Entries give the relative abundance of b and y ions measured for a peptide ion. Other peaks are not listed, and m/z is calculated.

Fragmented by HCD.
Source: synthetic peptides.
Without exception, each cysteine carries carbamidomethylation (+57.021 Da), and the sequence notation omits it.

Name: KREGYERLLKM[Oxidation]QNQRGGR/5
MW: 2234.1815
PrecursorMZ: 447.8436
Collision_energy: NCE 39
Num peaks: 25
145.085 1 y3++
175.119 37 y1
207.627 1 b3++
223.135 7 y4++
232.140 12 y2
285.203 4 b2
287.164 27 y5++
289.162 83 y3
307.163 9 b7+++
344.186 87 y6++
382.190 10 b6++
382.552 2 b9+++
408.215 100 y7++
425.251 2 b10+++
445.263 1 y4
460.241 48 b7++
481.733 8 y8++
516.783 15 b8++
573.322 50 y5
573.325 50 b9++
634.331 2 b5
637.372 17 b10++
687.365 2 y6
763.373 11 b6
815.423 2 y7

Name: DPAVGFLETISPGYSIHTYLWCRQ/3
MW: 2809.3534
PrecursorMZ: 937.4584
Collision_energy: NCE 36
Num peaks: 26
147.076 2 y1
213.087 51 b2
284.124 100 b3
303.178 4 y2
383.193 10 b4
440.214 12 b5
463.208 9 y3
582.274 2 y8++
587.282 10 b6
649.287 13 y4
700.366 5 b7
762.372 10 y5
792.375 2 y12++
829.409 2 b8
840.901 11 y13++
884.417 6 y14++
925.435 13 y6
991.483 2 y16++
1026.483 17 y7
1163.542 24 y8
1276.625 6 y9
1363.658 8 y10
1583.742 3 y12
1680.795 15 y13
1767.827 7 y14
1880.911 2 y15

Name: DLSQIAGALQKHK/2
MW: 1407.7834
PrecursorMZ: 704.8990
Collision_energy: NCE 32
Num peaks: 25
147.113 10 y1
229.118 58 b2
284.172 30 y2
316.150 13 b3
412.267 13 y3
426.756 3 y8++
444.209 30 b4
483.298 6 y9++
547.327 6 y10++
557.293 15 b5
590.844 29 y11++
628.330 4 b6
631.846 2 b12++
647.385 6 y12++
653.409 12 y5
685.352 2 b7
724.446 11 y6
756.389 5 b8
781.468 53 y7
852.505 100 y8
869.473 2 b9
965.589 40 y9
997.531 1 b10
1093.648 6 y10
1180.680 9 y11

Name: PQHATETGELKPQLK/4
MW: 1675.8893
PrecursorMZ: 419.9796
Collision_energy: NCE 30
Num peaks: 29
147.113 23 y1
182.092 9 b3++
217.611 5 b4++
226.119 24 b2
243.158 9 y4++
260.197 14 y2
268.135 13 b5++
307.205 5 y5++
332.656 10 b6++
363.178 28 b3
363.747 10 y6++
383.180 3 b7++
398.203 3 b11+++
434.215 11 b4
456.779 24 y8++
476.212 12 b9++
485.308 100 y4
507.303 25 y9++
535.262 7 b5
571.824 9 y10++
613.403 9 y5
622.348 6 y11++
664.305 6 b6
726.487 9 y6
765.353 3 b7
822.374 5 b8
912.551 5 y8
951.417 11 b9
1013.599 4 y9

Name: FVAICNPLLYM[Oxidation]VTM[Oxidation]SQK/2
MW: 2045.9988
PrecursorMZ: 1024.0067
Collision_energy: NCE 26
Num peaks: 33
147.113 3 y1
247.144 19 b2
275.171 2 y2
318.181 58 b3
362.203 12 y3
431.265 16 b4
509.239 8 y4
591.296 12 b5
610.286 16 y5
671.841 16 y11++
705.339 13 b6
709.355 9 y6
728.862 5 y12++
802.392 2 b7
808.878 9 y13++
856.390 25 y7
865.420 10 y14++
900.938 15 y15++
915.476 9 b8
950.472 2 y16++
1019.454 60 y8
1028.560 7 b9
1132.538 27 y9
1191.623 6 b10
1245.622 10 y10
1338.658 2 b11
1342.675 100 y11
1437.727 2 b12
1456.717 38 y12
1538.775 2 b13
1616.748 47 y13
1729.832 6 y14
1800.869 6 y15

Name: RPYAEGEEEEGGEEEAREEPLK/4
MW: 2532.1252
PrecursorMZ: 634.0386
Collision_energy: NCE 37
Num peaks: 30
147.113 51 y1
254.161 29 b2
260.197 12 y2
309.156 4 b5++
337.666 5 b6++
357.250 52 y3
402.188 2 b7++
417.224 21 b3
421.740 8 y7++
466.709 5 b8++
488.262 35 b4
550.783 19 y9++
615.304 16 y10++
617.304 64 b5
643.815 26 y11++
672.326 100 y12++
674.326 69 b6
726.302 3 b19+++
736.847 53 y13++
771.436 5 y6
801.368 21 y14++
803.368 96 b7
842.473 17 y7
865.889 10 y15++
932.411 59 b8
971.516 11 y8
1061.453 22 b9
1100.558 11 y9
1286.622 4 y11
1343.644 8 y12